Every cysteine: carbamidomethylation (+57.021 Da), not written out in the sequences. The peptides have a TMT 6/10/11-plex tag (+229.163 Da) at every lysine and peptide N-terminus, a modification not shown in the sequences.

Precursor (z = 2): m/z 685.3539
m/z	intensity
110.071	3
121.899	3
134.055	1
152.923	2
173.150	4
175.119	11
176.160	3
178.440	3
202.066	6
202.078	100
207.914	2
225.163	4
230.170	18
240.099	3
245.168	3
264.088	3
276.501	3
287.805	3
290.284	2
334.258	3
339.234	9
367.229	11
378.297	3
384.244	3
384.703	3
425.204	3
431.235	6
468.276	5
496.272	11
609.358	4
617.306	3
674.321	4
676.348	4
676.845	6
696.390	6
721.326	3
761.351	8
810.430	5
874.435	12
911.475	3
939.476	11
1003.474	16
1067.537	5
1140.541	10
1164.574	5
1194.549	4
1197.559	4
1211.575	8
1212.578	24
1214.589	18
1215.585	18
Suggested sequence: HELSGGEQQR
Confidence in the match: high
PTMs: only the fixed ones
Formula: C53[13C]4H93N18[15N]O20
Monoisotopic mass: 1368.6949 Da
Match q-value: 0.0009
Precursor neutral mass: 1368.693 Da
Peptide ends: one end was not made by the enzyme
Order not shown by the fragments: none
Peak assignments:
110.071	3	Imm-H
121.899	3	unassigned
134.055	1	unassigned
152.923	2	unassigned
173.150	4	unassigned
175.119	11	y1
176.160	3	unassigned
178.440	3	unassigned
202.066	6	unassigned
202.078	100	unassigned
207.914	2	unassigned
225.163	4	unassigned
230.170	18	whole tag
240.099	3	unassigned
245.168	3	unassigned
264.088	3	unassigned
276.501	3	unassigned
287.805	3	unassigned
290.284	2	unassigned
334.258	3	unassigned
339.234	9	a1
367.229	11	b1
378.297	3	unassigned
384.244	3	unassigned
384.703	3	unassigned
425.204	3	unassigned
431.235	6	y3
468.276	5	a2
496.272	11	b2
609.358	4	b3
617.306	3	y5
674.321	4	y6
676.348	4	parent-H2O²⁺
676.845	6	parent-NH3²⁺
696.390	6	b4
721.326	3	unassigned
761.351	8	y7
810.430	5	b6
874.435	12	y8
911.475	3	a7
939.476	11	b7
1003.474	16	y9
1067.537	5	b8
1140.541	10	unassigned
1164.574	5	unassigned
1194.549	4	unassigned
1197.559	4	unassigned
1211.575	8	unassigned
1212.578	24	unassigned
1214.589	18	unassigned
1215.585	18	unassigned

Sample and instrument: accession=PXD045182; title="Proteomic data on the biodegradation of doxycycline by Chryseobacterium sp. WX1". The sample derives from Chryseobacterium sp. P567. The enzyme used for digestion was trypsin. Spectra were recorded on Orbitrap Exploris 480 using HCD fragmentation.